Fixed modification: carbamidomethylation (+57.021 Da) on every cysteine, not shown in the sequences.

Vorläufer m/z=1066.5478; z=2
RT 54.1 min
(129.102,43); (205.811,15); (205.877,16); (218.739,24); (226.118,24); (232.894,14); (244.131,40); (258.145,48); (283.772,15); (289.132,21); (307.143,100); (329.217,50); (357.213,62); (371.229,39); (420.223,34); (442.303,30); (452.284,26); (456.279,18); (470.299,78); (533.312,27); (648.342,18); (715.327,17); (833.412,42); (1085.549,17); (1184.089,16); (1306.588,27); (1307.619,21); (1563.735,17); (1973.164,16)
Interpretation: VSGLLVKEGDSVDGQDLICK
How sure: 99%
Modified residues: only the fixed ones
Molecular formula: C90H154N24O33S
Calculated mass: 2131.0831 Da
Precursor error: -1.0 ppm
Intensity explained: 80%
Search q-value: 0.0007
Protein match: Pyruvate carboxylase (KXV57_001557, A0A8H4IDC9)
Protein positions: 1170-1189
Precursor neutral mass: 2131.081 Da
Assigned peaks:
* 307.143 = y(2)+ +CK
* 420.223 = y(3)+ +I
* 533.312 = y(4)+ +L
* 648.342 = y(5)+ +D
* 833.412 = y(7)+ +GQ
* 1306.588 = y(12)+
* 1563.735 = y(14)+ +KE
* 244.131 = b(3)+ +VSG
* 357.213 = b(4)+ +L
* 470.299 = b(5)+ +L
* 129.102 = y(1)-H2O+
* 289.132 = y(2)-H2O+
* 226.118 = b(3)-H2O+
* 452.284 = b(5)-H2O+
* 329.217 = a(4)+
* 442.303 = a(5)+
* 258.145 = internal-KE
* 371.229 = internal-SGLL

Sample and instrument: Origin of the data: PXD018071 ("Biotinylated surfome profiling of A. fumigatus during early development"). Taxonomy: Aspergillus fumigatus CEA10. Experimental condition: strain: CEA10; extract: SDS buffer extract. Digestion: trypsin. Instrument of acquisition: Q Exactive HF.